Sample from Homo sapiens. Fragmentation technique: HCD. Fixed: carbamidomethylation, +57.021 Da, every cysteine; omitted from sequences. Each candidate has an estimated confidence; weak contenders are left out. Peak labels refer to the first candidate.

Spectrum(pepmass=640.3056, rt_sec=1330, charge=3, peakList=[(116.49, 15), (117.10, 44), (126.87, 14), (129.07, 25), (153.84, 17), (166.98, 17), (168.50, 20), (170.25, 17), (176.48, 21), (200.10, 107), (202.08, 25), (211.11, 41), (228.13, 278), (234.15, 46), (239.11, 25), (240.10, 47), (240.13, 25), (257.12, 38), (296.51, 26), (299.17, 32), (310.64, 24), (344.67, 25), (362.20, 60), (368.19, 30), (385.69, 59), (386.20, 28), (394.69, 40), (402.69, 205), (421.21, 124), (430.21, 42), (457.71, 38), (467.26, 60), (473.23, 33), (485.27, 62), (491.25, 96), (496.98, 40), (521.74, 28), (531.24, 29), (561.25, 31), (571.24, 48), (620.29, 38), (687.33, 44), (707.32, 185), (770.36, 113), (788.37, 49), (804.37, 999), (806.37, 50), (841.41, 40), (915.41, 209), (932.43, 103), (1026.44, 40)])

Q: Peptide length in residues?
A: It contains 18 residues.

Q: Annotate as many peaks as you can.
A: y2 +SK = 234.15; y3 +Q = 362.20; y4 +E = 491.25; y5 +E = 620.29; y5++ = 310.64; y6 +S = 707.32; y7 +P = 804.37; y7++ = 402.69; y8 +Q = 932.43; b2 +VQ = 228.13; b3 +A = 299.17; b4 +S = 386.20; b5 +V = 485.27; b7 +SD = 687.33; b8 +T = 788.37; y4-H2O = 473.23; y8-NH3 = 915.41; y8-H2O++ = 457.71; y9-H2O++ = 521.74; b2-NH3 = 211.11; b4-H2O = 368.19; b5-H2O = 467.26; b8-H2O = 770.36; b9-H2O = 841.41; int. QA = 200.10; int. QQ = 257.12

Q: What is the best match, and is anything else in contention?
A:
1) VQASVSDTAQQPSEEQSK | 0.99

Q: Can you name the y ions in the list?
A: y2, y3, y4, y5, y6, y7 and y8.

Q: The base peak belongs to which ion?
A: The ion observed at m/z 804.37 is y7. It represents the last 7 residues (PSEEQSK), charge 1+.